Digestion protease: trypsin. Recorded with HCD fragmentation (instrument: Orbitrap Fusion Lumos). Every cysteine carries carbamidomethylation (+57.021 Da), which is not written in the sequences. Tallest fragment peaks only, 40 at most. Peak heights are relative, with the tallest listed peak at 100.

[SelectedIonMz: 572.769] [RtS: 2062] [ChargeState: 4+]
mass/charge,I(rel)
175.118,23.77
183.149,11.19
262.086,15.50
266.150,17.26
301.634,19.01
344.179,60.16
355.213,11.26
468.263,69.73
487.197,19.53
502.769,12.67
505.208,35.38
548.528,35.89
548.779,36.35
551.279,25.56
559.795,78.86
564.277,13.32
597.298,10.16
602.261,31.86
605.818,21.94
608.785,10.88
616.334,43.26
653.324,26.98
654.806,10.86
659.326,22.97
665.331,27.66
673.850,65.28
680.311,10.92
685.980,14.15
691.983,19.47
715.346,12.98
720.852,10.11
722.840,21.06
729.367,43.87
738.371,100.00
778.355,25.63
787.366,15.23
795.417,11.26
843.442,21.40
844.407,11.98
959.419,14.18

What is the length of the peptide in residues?
Its length is 18 residues.

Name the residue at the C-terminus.
It is arginine (R).

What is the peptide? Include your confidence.
TCKDPIEDINS[+79.9663]PEHIQRR (secure, 99%)

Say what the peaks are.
[(175.12, "y1"), (355.21, "y5²⁺"), (468.26, "y7²⁺"), (608.79, "y9²⁺"), (665.33, "y10²⁺"), (722.84, "y11²⁺"), (787.37, "y12²⁺"), (262.09, "b2"), (505.21, "b4"), (602.26, "b5"), (301.63, "b5²⁺"), (715.35, "b6"), (959.42, "b8"), (502.77, "y8-H3PO4²⁺"), (559.80, "y9-H3PO4²⁺"), (616.33, "y10-H3PO4²⁺"), (673.85, "y11-H3PO4²⁺"), (738.37, "y12-H3PO4²⁺"), (778.36, "y12-H2O²⁺"), (843.44, "y14-H3PO4²⁺"), (487.20, "b4-H2O")]

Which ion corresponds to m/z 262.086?
m/z 262.086, ion b2, the first 2 residues (TC), charge 1+.